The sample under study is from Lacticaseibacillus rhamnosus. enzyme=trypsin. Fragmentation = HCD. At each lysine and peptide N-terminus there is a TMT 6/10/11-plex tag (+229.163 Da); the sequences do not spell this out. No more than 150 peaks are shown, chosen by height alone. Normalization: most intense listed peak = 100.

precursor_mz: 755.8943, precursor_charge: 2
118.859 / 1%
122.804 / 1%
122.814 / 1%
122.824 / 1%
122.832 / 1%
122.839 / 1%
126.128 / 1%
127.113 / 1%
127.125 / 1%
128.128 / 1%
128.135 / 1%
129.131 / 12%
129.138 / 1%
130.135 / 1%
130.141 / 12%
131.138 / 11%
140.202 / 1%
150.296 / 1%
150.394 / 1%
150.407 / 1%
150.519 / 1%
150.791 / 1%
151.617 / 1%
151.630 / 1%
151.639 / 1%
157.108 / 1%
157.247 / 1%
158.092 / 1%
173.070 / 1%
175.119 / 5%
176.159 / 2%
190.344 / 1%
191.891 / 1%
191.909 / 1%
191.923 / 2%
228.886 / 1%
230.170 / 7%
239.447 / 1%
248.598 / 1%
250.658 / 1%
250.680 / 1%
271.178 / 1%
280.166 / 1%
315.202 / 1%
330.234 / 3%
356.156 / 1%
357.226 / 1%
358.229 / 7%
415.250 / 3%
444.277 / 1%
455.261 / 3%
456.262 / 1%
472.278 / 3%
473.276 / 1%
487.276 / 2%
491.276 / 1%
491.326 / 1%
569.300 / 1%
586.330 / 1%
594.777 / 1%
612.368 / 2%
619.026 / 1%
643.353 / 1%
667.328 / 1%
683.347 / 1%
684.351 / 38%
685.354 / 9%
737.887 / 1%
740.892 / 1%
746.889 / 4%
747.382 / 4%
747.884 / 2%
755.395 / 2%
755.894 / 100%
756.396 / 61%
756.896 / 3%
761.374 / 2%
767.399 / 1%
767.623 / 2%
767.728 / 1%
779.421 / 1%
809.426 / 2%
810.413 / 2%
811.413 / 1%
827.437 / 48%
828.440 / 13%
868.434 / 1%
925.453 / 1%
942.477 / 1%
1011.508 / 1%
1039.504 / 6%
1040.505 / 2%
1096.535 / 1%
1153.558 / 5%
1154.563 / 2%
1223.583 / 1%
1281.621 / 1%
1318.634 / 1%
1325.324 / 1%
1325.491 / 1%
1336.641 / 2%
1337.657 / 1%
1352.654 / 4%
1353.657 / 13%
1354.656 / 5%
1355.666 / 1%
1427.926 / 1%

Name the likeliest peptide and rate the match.
QGGPDPSGNPSLR - 99%

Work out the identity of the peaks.
mz,ion
126.128,tag reporter
127.125,tag reporter
128.128,tag reporter
128.135,tag reporter
129.131,tag reporter
129.138,tag reporter
130.135,tag reporter
130.141,tag reporter
131.138,tag reporter
157.108,y1-18
158.092,y1-17
175.119,y1
230.170,intact tag
271.178,y2-17
330.234,a1
356.156,internal-PSGN
357.226,y3-18
358.229,b1
415.250,b2
444.277,a3
455.261,y4-17
456.262,y4-17 13C
569.300,y5-17
586.330,y5
643.353,y6
667.328,b5-17
684.351,b5
685.354,b5 13C
746.889,precursor-18^2
747.382,precursor-17^2
747.884,precursor-17^2 13C
755.894,precursor^2
756.396,precursor^2 13C
756.896,precursor^2 13C2
809.426,y8-18
810.413,y8-17
811.413,y8-17 13C
827.437,y8
828.440,y8 13C
868.434,b7
925.453,b8
1011.508,a9
1039.504,b9
1040.505,b9 13C
1096.535,y11
1153.558,y12
1154.563,y12 13C
1223.583,b11

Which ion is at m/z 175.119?
At m/z 175.119 the ion is y1, which denotes the last residue (R), charge 1+.

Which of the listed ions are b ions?
b1, b2, b5, b7, b8, b9 and b11.

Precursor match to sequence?
The mass error is +0.1 ppm, as the calculated m/z is 755.8942.

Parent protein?
Probable transcriptional regulatory protein BWR10_04660 (BWR10_04660, A0A2A5L6V8), residues 38 to 50.